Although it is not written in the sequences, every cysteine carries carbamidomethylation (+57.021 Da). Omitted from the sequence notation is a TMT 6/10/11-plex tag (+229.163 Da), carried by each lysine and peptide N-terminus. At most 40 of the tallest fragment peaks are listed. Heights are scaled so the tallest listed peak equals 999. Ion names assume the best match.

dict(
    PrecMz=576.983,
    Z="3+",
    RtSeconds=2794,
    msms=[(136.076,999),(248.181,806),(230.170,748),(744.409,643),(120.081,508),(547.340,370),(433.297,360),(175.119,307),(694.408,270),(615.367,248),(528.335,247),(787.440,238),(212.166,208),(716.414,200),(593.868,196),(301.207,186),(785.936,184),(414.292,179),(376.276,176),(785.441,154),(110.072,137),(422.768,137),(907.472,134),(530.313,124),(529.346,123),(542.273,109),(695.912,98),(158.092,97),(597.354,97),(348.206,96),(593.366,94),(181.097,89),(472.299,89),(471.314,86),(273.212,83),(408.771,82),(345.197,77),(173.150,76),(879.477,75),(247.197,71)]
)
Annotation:
120.081 → F immonium
136.076 → Y immonium
230.170 → tag ion
273.212 → a1
301.207 → b1
376.276 → y1
414.292 → b2
433.297 → y2
528.335 → b3
530.313 → y3-NH3
547.340 → y3
597.354 → b4-H2O
615.367 → b4
694.408 → y4
716.414 → a5
744.409 → b5
879.477 → a6
907.472 → b6
Peptide call: AINSEYQFNGK
Probability correct: 99%
Molecular formula: C72[13C]8H123N17[15N]2O23
Calculated monoisotopic mass: 1727.9248 Da
Matched intensity: 61%
Bonds covered: 10 of 10
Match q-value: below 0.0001
Protein match: Ferredoxin--NADP reductase (Synpcc7942_0978, Q31PL1)
Measured neutral mass: 1727.927 Da
Residues whose order the peaks leave open: none

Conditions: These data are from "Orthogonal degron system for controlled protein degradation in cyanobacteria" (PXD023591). Organism: Synechococcus elongatus PCC 7942 = FACHB-805. Experimental condition: strain: PCC 7942; method: TMT labelling, nanoLC-MS/MS Q Exactive HF-X, HCD DDA; mixed conditions: uninduced, 2 h induced, 4 h induced degron system (3 replicates each). Proteolysis was carried out with trypsin.